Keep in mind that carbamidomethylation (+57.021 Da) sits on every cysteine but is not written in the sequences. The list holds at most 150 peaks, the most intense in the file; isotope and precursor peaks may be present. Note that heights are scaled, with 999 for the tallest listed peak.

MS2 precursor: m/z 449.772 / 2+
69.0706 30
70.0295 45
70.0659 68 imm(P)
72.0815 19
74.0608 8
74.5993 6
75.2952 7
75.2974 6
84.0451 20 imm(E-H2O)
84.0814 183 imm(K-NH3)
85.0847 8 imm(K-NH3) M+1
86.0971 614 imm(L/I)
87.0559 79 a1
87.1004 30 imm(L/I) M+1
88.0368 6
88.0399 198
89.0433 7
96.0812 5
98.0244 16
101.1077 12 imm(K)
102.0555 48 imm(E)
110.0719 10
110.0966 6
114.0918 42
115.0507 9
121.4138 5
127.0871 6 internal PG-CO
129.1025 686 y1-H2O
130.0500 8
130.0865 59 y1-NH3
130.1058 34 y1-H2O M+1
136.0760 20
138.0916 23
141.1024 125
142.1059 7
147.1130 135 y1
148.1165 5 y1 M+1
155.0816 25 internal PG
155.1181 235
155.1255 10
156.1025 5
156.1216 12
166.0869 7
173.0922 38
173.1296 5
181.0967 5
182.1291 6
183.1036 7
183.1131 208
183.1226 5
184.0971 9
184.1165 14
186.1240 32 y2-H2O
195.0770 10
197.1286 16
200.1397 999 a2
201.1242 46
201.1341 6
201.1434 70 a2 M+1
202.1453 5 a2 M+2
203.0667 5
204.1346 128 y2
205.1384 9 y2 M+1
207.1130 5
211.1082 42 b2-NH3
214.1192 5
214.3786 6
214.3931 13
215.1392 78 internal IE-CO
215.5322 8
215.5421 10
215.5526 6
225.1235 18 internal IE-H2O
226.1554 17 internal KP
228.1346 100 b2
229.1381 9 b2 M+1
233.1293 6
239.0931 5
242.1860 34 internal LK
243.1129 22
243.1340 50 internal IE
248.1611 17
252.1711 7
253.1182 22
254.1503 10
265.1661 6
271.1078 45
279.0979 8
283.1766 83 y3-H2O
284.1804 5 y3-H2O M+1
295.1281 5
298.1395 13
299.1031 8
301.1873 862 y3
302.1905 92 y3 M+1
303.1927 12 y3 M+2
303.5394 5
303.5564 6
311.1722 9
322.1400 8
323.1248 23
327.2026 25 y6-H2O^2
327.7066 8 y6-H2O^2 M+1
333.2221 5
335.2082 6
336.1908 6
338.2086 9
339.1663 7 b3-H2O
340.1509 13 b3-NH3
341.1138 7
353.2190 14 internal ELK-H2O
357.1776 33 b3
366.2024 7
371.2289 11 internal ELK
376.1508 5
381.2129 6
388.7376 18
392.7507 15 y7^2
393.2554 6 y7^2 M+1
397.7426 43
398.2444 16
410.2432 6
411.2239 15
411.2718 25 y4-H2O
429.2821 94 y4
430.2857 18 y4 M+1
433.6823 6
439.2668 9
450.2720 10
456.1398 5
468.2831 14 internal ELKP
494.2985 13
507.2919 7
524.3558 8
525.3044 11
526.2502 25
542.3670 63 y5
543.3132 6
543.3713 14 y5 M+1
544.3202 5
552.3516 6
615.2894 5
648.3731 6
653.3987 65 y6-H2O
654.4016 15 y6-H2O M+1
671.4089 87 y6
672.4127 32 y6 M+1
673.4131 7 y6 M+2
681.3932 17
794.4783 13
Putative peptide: NIELKPGK 0.99
Modified residues: none
Formula: C40H71N11O12
Backbone bonds with an ion: 7 of 7
Taxon: Staphylococcus aureus
Termini: one end was not made by the enzyme
Residues whose order the peaks leave open: none

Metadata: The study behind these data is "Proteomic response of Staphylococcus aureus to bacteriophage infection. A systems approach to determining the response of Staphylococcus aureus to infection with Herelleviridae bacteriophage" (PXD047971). The sample was obtained from Staphylococcus aureus. Experimental condition: strain: SA191REV (sequence type 239); material: cells; medium: LB. Digested with trypsin. MS used: Q Exactive HF.